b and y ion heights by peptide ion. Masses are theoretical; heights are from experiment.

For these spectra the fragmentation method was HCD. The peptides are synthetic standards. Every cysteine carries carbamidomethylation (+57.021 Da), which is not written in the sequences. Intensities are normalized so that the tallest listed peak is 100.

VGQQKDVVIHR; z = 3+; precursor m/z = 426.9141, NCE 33
{156.59, 4} = y(2)²⁺
{157.10, 10} = b(2)
{175.12, 43} = y(1)
{213.13, 9} = y(3)²⁺
{262.67, 7} = y(4)²⁺
{285.16, 6} = b(3)
{312.18, 52} = y(2)
{328.67, 8} = b(6)²⁺
{378.21, 1} = b(7)²⁺
{413.21, 6} = b(4)
{425.26, 100} = y(3)
{433.76, 4} = y(7)²⁺
{497.79, 4} = y(8)²⁺
{524.33, 55} = y(4)
{541.31, 2} = b(5)
{552.81, 13} = b(10)²⁺
{561.82, 1} = y(9)²⁺
{590.33, 52} = y(10)²⁺
{623.40, 22} = y(5)
{656.34, 30} = b(6)
{738.43, 44} = y(6)
{755.40, 26} = b(7)
{854.47, 5} = b(8)
{866.52, 22} = y(7)
{994.58, 11} = y(8)

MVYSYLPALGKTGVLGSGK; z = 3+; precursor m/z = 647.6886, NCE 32
{147.11, 5} = y(1)
{231.12, 48} = b(2)
{291.17, 4} = y(3)
{348.19, 10} = y(4)
{394.18, 4} = b(3)
{461.27, 8} = y(5)
{508.81, 6} = y(11)²⁺
{544.33, 3} = y(12)²⁺
{560.34, 1} = y(6)
{592.85, 100} = y(13)²⁺
{617.36, 8} = y(7)
{649.40, 24} = y(14)²⁺
{718.41, 11} = y(8)
{730.93, 11} = y(15)²⁺
{774.44, 21} = y(16)²⁺
{846.50, 4} = y(9)
{855.97, 30} = y(17)²⁺
{903.53, 24} = y(10)
{905.51, 5} = y(18)²⁺
{1016.61, 9} = y(11)
{1087.65, 7} = y(12)
{1184.70, 68} = y(13)
{1297.78, 3} = y(14)

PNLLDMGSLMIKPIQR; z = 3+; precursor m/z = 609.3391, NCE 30
{175.12, 14} = y(1)
{212.10, 97} = b(2)
{257.16, 2} = y(4)²⁺
{303.18, 2} = y(2)
{321.21, 8} = y(5)²⁺
{325.19, 51} = b(3)
{438.27, 8} = b(4)
{443.27, 3} = y(7)²⁺
{499.81, 8} = y(8)²⁺
{513.31, 100} = y(4)
{543.33, 8} = y(9)²⁺
{553.30, 11} = b(5)
{571.84, 26} = y(10)²⁺
{637.36, 52} = y(11)²⁺
{641.41, 55} = y(5)
{694.87, 99} = y(12)²⁺
{741.36, 2} = b(7)
{751.42, 80} = y(13)²⁺
{754.49, 42} = y(6)
{807.96, 62} = y(14)²⁺
{828.39, 8} = b(8)
{864.98, 44} = y(15)²⁺
{885.53, 34} = y(7)
{941.48, 7} = b(9)
{998.62, 8} = y(8)
{1072.52, 3} = b(10)
{1085.65, 3} = y(9)
{1142.67, 11} = y(10)
{1388.74, 6} = y(12)